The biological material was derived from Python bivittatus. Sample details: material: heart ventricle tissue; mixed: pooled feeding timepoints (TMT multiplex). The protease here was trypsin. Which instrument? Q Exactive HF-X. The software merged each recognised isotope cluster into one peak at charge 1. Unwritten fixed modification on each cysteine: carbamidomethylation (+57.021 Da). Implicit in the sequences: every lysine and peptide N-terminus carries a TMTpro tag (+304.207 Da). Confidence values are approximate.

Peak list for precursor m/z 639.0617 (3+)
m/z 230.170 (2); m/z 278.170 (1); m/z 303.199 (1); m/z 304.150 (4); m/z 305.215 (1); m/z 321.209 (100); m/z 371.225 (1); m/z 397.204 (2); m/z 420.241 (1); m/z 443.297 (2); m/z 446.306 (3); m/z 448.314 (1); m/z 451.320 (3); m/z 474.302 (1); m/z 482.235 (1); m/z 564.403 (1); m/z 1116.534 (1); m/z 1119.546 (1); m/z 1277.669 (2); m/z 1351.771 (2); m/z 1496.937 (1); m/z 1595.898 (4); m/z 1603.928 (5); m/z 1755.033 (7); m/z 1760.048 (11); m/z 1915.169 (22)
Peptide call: DKLQEELK - fairly confident, 90%
Modifications: only the fixed ones
Molecular formula: C67[13C]21H150N14[15N]6O25
Mass error: +1.3 ppm
Explained intensity: 17%
Protein match: Dynactin subunit 1 (DCTN1, A0A9F5JBJ0)
Location: 381-388
Residues whose order the peaks leave open: K2-E6
Fragment matches: y(1) (451.320) | y(2) (564.403) | b(1) (420.241) | b(6) (1351.771) | p (1915.169) | intact tag (305.215)